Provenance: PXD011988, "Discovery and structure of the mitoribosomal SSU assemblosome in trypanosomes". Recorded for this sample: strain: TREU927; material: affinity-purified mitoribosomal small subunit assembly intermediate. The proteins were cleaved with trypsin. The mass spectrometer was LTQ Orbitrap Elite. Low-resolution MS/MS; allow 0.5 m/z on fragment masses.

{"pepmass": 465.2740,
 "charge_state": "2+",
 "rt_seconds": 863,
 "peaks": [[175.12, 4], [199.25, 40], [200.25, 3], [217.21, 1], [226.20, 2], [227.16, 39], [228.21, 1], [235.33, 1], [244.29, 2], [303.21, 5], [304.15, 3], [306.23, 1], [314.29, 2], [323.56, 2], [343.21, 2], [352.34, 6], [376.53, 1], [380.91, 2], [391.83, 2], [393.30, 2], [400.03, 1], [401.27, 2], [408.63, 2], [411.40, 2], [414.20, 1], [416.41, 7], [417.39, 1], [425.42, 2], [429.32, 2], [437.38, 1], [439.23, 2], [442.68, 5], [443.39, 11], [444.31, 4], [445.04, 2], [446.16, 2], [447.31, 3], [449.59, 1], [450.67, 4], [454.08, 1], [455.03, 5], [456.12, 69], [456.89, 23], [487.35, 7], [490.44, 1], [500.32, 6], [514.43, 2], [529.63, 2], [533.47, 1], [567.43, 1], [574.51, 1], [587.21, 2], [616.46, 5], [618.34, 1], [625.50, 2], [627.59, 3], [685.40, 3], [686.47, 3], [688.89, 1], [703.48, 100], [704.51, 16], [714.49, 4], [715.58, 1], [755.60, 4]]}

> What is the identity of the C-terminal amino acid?
That is arginine (R).

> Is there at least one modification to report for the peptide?
Nope.

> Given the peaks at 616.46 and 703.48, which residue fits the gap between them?
gap=87.02; residue=serine (S); residue mass=87.03

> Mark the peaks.
y1 +R (175.12) | y2 +Q (303.21) | y3 +I (416.41) | y4 +A (487.35) | y4^2 (244.29) | y5 +E (616.46) | y6 +S (703.48) | y6^2 (352.34) | b2 +LI (227.16) | b4 +SE (443.39) | b6 +AI (627.59) | b7 +Q (755.60) | y6-H2O (685.40) | b4-H2O (425.42) | a2 (199.25) | precursor-H2O^2 (456.12) | y3 iso1 (417.39) | b4 iso1 (444.31) | y6 iso1 (704.51)

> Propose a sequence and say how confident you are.
LISEAIQR
Certainty: confident, 99%

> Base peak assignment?
At m/z 703.48 the ion is y6, which denotes the last 6 residues (SEAIQR), charge 1+.

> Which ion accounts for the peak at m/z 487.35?
m/z 487.35: y4, the last 4 residues (AIQR), charge 1+.

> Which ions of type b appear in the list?
b2, b4, b6 and b7.